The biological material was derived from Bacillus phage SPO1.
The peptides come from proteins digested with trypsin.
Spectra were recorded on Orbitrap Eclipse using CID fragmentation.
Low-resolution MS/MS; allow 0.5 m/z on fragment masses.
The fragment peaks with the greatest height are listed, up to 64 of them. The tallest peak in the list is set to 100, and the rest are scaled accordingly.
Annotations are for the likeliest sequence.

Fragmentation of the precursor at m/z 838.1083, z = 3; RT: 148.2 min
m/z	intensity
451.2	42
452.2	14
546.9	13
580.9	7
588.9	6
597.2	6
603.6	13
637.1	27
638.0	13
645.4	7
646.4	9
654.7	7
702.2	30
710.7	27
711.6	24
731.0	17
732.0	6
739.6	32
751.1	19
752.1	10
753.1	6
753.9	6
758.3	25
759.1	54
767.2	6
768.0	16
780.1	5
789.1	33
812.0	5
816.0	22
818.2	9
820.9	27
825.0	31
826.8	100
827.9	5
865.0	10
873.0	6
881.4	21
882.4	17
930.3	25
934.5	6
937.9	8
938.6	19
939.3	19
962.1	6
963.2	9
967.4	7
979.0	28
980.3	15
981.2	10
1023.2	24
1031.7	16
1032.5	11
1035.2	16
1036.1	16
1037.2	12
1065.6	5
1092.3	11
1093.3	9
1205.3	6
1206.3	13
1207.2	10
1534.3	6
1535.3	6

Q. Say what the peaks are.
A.
451.2 y_1
452.2 y_1 isotope
597.2 y_8^2+
603.6 b_8^2+
637.1 y_3
638.0 y_3 isotope
654.7 y_9^2+
710.7 y_10^2+ or b_10^2+
739.6 y_11^2+
751.1 y_4
752.1 y_4 isotope
758.3 b_11-H2O^2+
767.2 b_11^2+
825.0 b_4
865.0 y_5
881.4 b_13^2+
938.6 b_14^2+
962.1 y_6-NH3
979.0 y_6
1031.7 b_16^2+
1035.2 b_6
1092.3 y_7 or b_7
1205.3 b_8

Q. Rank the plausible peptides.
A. (+304.21)-DEFEPIGLNTLNNNGEK(+304.21)
Assignment confidence: almost certain, 99%

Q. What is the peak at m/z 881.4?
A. The peak at m/z 881.4 comes from b_13^2+, that is, the first 13 residues (DEFEPIGLNTLNN), charge 2+.

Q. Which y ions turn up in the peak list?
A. y1, y3, y4, y5, y6, y8, y9 and y11.